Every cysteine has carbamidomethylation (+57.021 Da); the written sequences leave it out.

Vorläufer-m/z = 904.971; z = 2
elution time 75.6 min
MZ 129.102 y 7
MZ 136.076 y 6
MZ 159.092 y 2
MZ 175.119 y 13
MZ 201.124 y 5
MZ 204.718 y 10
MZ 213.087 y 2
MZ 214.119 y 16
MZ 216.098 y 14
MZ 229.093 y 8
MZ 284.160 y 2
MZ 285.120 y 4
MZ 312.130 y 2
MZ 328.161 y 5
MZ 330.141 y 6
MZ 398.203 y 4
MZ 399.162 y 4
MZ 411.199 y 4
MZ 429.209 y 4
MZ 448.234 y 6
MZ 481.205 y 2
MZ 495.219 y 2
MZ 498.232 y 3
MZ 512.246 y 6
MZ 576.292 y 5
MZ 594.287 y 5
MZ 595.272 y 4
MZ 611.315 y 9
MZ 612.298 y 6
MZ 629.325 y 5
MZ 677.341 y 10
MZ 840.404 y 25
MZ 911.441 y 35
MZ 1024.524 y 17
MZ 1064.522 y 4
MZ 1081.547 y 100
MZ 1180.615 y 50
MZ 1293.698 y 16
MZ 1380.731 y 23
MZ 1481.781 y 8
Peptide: VNNTSLVGLAYTQCLR
Estimated confidence: very strong, 99%
Monoisotopic mass: 1807.9251 Da
Explained intensity: 88%
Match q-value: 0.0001
Neutral mass: 1807.927 Da
Matched peaks: 136.076 (imm Y); 175.119 (y1); 201.124 (internal SL); 214.119 (b2); 216.098 (internal NT); 229.093 (internal NN); 312.130 (internal NNT-H2O); 328.161 (b3); 330.141 (internal NNT); 411.199 (b4-H2O); 429.209 (b4); 448.234 (y3); 498.232 (b5-H2O); 576.292 (y4); 611.315 (b6-H2O); 612.298 (b6-NH3); 629.325 (b6); 677.341 (y5); 840.404 (y6); 911.441 (y7); 1024.524 (y8); 1064.522 (y9-NH3); 1081.547 (y9); 1180.615 (y10); 1293.698 (y11); 1380.731 (y12); 1481.781 (y13)

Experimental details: The protease here was trypsin. Instrument for these spectra: Q Exactive.